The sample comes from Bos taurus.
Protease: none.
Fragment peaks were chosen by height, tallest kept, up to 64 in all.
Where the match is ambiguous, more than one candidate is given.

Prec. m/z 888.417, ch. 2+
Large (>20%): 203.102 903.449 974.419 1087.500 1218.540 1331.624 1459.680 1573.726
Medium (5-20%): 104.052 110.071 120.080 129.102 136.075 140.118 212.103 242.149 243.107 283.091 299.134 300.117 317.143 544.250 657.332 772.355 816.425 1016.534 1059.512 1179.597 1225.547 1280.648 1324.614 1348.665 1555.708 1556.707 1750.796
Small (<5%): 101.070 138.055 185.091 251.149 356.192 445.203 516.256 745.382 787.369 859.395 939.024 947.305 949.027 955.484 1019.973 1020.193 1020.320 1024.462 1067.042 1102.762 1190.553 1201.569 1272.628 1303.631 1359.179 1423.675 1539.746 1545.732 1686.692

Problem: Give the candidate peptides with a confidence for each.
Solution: STAFHLDSDLMLQNPS (prob. 99%)

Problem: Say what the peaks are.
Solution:
| m/z | ion |
|---|---|
| 101.070 | imm. Q |
| 104.052 | imm. M |
| 110.071 | imm. H |
| 120.080 | imm. F |
| 185.091 | y2-H2O |
| 203.102 | y2 |
| 212.103 | int. NP |
| 242.149 | int. LQ |
| 243.107 | int. QN |
| 251.149 | int. HL |
| 299.134 | y3-H2O |
| 300.117 | y3-NH3 |
| 317.143 | y3 |
| 356.192 | int. LQN |
| 445.203 | y4 |
| 516.256 | a5 |
| 544.250 | b5 |
| 657.332 | b6 |
| 772.355 | b7 |
| 787.369 | b14^2 |
| 859.395 | b8 |
| 974.419 | b9 |
| 1059.512 | a10 |
| 1087.500 | b10 |
| 1190.553 | a11 |
| 1218.540 | b11 |
| 1303.631 | a12 |
| 1331.624 | b12 |
| 1459.680 | b13 |
| 1545.732 | a14 |
| 1555.708 | b14-H2O |
| 1556.707 | b14-NH3 |
| 1573.726 | b14 |

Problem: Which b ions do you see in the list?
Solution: b5, b6, b7, b8, b9, b10, b11, b12, b13 and b14.

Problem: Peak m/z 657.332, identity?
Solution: The identity of the m/z 657.332 peak is b6: the first 6 residues (STAFHL), charge 1+.